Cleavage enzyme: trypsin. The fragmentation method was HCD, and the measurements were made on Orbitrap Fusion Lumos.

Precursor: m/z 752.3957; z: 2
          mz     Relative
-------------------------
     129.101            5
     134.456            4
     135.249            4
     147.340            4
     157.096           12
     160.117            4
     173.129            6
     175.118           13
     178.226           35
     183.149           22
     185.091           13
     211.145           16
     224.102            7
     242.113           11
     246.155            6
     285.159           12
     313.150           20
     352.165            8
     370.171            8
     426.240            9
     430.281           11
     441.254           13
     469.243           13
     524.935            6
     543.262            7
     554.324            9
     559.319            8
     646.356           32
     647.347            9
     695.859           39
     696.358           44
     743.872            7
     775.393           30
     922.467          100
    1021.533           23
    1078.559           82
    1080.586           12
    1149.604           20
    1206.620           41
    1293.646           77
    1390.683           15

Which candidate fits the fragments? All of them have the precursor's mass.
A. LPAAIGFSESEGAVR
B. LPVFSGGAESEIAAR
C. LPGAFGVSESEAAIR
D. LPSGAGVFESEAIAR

The answer is D. Count the b and y ions that match: 5 for A, 10 for B, 9 for C and 16 for D.

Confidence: 99%
Explained peaks: 175.118 is y1 | 246.155 is y2 | 430.281 is y4 | 559.319 is y5 | 646.356 is y6 | 775.393 is y7 | 922.467 is y8 | 1021.533 is y9 | 1078.559 is y10 | 1149.604 is y11 | 1206.620 is y12 | 1293.646 is y13 | 1390.683 is y14 | 695.859 is y14++ | 211.145 is b2 | 426.240 is b5 | 183.149 is a2 | 743.872 is precursor-NH3++ | 185.091 is internal PS | 224.102 is internal PSG-H2O | 242.113 is internal PSG | 285.159 is internal GAGV | 313.150 is internal PSGA | 370.171 is internal PSGAG | 469.243 is internal PSGAGV | 696.358 is y14++ M+1